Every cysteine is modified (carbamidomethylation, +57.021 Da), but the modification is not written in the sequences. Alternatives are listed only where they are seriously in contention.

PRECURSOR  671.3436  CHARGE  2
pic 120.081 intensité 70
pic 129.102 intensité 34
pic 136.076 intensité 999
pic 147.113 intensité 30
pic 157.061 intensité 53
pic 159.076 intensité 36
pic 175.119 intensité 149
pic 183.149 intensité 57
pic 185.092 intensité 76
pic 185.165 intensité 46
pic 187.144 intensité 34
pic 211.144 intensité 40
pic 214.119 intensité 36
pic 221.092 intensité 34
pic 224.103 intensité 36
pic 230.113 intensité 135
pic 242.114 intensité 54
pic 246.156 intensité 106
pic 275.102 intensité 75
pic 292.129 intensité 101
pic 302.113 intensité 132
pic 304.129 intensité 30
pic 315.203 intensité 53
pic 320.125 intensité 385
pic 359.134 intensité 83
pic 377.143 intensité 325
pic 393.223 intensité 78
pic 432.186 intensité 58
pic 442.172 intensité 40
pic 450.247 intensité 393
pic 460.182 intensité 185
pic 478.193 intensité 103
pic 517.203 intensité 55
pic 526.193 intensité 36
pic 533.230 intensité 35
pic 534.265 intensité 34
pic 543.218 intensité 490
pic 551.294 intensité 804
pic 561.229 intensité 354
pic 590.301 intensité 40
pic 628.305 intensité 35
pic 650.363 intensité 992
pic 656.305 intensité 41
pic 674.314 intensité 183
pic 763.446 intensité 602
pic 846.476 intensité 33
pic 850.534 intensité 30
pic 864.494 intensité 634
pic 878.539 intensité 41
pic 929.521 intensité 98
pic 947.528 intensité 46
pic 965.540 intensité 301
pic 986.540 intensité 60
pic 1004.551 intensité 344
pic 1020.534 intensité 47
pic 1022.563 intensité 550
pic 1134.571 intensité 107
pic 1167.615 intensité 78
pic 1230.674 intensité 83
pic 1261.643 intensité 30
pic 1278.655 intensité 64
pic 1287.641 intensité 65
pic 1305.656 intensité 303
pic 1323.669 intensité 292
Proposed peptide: (fo)-QYGTTLVTGFAR 90%
Modified residues: formylation on the N-terminus | Elemental formula: C60H92N16O19 | Calculated mass: 1340.6725 Da | Mass error: +0.1 ppm | Matched intensity: 75% | Bond coverage: 11 of 11 | Measured neutral mass: 1340.673 Da
Fragment annotation:
pic 120.081 intensité 70 <Imm-F>
pic 129.102 intensité 34 <n/a>
pic 136.076 intensité 999 <Imm-Y>
pic 147.113 intensité 30 <n/a>
pic 157.061 intensité 53 <b1>
pic 159.076 intensité 36 <int(GT)>
pic 175.119 intensité 149 <y1>
pic 183.149 intensité 57 <n/a>
pic 185.092 intensité 76 <n/a>
pic 185.165 intensité 46 <n/a>
pic 187.144 intensité 34 <n/a>
pic 211.144 intensité 40 <n/a>
pic 214.119 intensité 36 <n/a>
pic 221.092 intensité 34 <int(YG)>
pic 224.103 intensité 36 <n/a>
pic 230.113 intensité 135 <n/a>
pic 242.114 intensité 54 <n/a>
pic 246.156 intensité 106 <y2>
pic 275.102 intensité 75 <n/a>
pic 292.129 intensité 101 <a2>
pic 302.113 intensité 132 <b2-H2O>
pic 304.129 intensité 30 <n/a>
pic 315.203 intensité 53 <n/a>
pic 320.125 intensité 385 <b2>
pic 359.134 intensité 83 <b3-H2O>
pic 377.143 intensité 325 <b3>
pic 393.223 intensité 78 <y3>
pic 432.186 intensité 58 <n/a>
pic 442.172 intensité 40 <n/a>
pic 450.247 intensité 393 <y4>
pic 460.182 intensité 185 <b4-H2O>
pic 478.193 intensité 103 <b4>
pic 517.203 intensité 55 <n/a>
pic 526.193 intensité 36 <n/a>
pic 533.230 intensité 35 <n/a>
pic 534.265 intensité 34 <y5-NH3>
pic 543.218 intensité 490 <n/a>
pic 551.294 intensité 804 <y5>
pic 561.229 intensité 354 <b5-H2O>
pic 590.301 intensité 40 <n/a>
pic 628.305 intensité 35 <n/a>
pic 650.363 intensité 992 <y6>
pic 656.305 intensité 41 <n/a>
pic 674.314 intensité 183 <b6-H2O>
pic 763.446 intensité 602 <y7>
pic 846.476 intensité 33 <y8-H2O>
pic 850.534 intensité 30 <n/a>
pic 864.494 intensité 634 <y8>
pic 878.539 intensité 41 <n/a>
pic 929.521 intensité 98 <n/a>
pic 947.528 intensité 46 <y9-H2O>
pic 965.540 intensité 301 <y9>
pic 986.540 intensité 60 <n/a>
pic 1004.551 intensité 344 <y10-H2O>
pic 1020.534 intensité 47 <n/a>
pic 1022.563 intensité 550 <y10>
pic 1134.571 intensité 107 <n/a>
pic 1167.615 intensité 78 <y11-H2O>
pic 1230.674 intensité 83 <n/a>
pic 1261.643 intensité 30 <n/a>
pic 1278.655 intensité 64 <n/a>
pic 1287.641 intensité 65 <n/a>
pic 1305.656 intensité 303 <n/a>
pic 1323.669 intensité 292 <n/a>

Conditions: Source species: Arabidopsis thaliana. Proximity labeling (TurboID) was used to identify proteins near the glutaredoxin-like protein ROXY9/CEPD in Arabidopsis roots, to understand how CEPDs activate nitrogen starvation response genes through TGA1/TGA4 transcription factors. Roots from UBQ10:HA2-TurboID-ROXY9 lines (cepd quadruple mutant background) and a UBQ10:HA2-TurboID control line, grown under full-nutrition or full-to-low nitrogen transfer regimes, were biotin-labeled in 4 independent experiments. Experimental condition: strain: Col-0; material: root; treatment: biotin 150 µM, 1 h; extract: streptavidin pull-down of biotinylated proteins. Digestion was done with trypsin. Measured on Q Exactive HF. Fragment m/z values are singly charged equivalents where a charge could be assigned, and as recorded otherwise.